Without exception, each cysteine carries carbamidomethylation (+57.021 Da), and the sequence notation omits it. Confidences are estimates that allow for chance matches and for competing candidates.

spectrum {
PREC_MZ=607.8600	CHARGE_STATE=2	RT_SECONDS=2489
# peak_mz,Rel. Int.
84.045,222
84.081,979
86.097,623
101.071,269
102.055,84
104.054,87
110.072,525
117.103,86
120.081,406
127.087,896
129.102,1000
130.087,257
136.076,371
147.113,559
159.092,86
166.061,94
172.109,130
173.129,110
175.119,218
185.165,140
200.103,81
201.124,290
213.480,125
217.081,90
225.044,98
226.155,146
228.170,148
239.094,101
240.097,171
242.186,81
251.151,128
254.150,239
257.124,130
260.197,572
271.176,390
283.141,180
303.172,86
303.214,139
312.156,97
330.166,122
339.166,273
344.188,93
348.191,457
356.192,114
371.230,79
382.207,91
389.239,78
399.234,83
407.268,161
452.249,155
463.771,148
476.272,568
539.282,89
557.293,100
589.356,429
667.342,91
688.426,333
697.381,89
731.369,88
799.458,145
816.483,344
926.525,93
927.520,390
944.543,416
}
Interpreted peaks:
y1: 147.11
y2: 260.20
y3: 389.24
y4: 476.27
y5: 589.36
y6: 688.43
y7: 816.48
y8: 944.54
b2: 271.18
b3: 399.23
y1-H2O: 129.10
y1-NH3: 130.09
y2-H2O: 242.19
y3-H2O: 371.23
y7-NH3: 799.46
y8-H2O: 926.53
y8-NH3: 927.52
y8-H2O++: 463.77
b2-NH3: 254.15
b3-NH3: 382.21
int. ISE-H2O: 312.16
int. ISE: 330.17
int. QQV: 356.19
imm(E-H2O): 84.05
imm(K-NH3): 84.08
imm(L/I): 86.10
imm(Q): 101.07
imm(E): 102.06
Proposed peptide: VK(+43.01)QQVISEIK
Confidence: probable, 85%
Competing matches: (+43.01)-VKQQVISEIK - unlikely, 5%
The peaks do not settle the modification site.
Modified residues: carbamylation on K2
Calculated monoisotopic mass: 1213.7030 Da
Precursor mass error: +2.0 ppm
Bonds covered: 8 of 9
Neutral mass: 1213.705 Da
Residues whose order the peaks leave open: V1-K2

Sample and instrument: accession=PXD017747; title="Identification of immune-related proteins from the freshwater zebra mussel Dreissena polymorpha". In terms of species, the sample is from Dreissena polymorpha. The protein sample was treated with trypsin for digestion. Which instrument? Q Exactive HF.